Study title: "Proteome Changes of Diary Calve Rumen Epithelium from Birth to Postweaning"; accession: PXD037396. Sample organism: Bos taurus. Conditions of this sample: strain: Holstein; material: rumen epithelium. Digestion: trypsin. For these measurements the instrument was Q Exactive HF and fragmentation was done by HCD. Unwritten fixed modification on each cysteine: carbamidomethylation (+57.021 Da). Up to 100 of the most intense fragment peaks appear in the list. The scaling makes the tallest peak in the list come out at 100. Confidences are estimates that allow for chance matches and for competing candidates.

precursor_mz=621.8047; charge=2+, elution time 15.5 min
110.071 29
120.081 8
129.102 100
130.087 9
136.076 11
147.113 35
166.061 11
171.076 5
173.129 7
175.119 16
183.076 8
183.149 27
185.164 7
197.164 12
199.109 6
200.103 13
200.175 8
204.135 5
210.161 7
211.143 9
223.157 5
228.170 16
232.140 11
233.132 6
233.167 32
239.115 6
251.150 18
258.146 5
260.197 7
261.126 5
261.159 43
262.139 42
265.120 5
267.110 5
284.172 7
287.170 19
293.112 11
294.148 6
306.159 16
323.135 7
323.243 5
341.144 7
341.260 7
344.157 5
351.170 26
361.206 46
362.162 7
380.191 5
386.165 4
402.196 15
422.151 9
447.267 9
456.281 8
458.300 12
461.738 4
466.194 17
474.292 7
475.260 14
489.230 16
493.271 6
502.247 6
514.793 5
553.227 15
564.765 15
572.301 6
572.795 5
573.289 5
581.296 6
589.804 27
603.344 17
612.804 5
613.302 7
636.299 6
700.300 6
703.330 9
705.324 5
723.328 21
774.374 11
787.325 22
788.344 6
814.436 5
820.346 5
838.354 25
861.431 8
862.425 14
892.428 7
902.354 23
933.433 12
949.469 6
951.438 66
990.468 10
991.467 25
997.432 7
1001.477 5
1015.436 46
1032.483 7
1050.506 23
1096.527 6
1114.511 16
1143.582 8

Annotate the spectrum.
[(147.11, "y1 +K"), (294.15, "y2 +M[Oxidation]"), (351.17, "y3 +G"), (466.19, "y4 +N[Deamidated]"), (553.23, "y5 +S"), (700.30, "y6 +F"), (787.33, "y7 +S"), (902.35, "y8 +D"), (1015.44, "y9 +L"), (1114.51, "y10 +V"), (228.17, "b2 +KV"), (341.26, "b3 +L"), (456.28, "b4 +D"), (892.43, "b8"), (949.47, "b9 +G"), (129.10, "y1-H2O"), (130.09, "y1-NH3"), (287.17, "y3-CH4SO"), (402.20, "y4-CH4SO"), (489.23, "y5-CH4SO"), (636.30, "y6-CH4SO"), (723.33, "y7-CH4SO"), (838.35, "y8-CH4SO"), (951.44, "y9-CH4SO"), (997.43, "y9-H2O"), (1050.51, "y10-CH4SO"), (210.16, "b2-H2O"), (211.14, "b2-NH3"), (323.24, "b3-H2O"), (200.18, "a2"), (589.80, "precursor-CH4SO++"), (612.80, "precursor-H2O++"), (613.30, "precursor-NH3++"), (120.08, "Imm-F")]

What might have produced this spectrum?
KVLDSFSN[Deamidated]GM[Oxidation]K
Chance of being right: 99%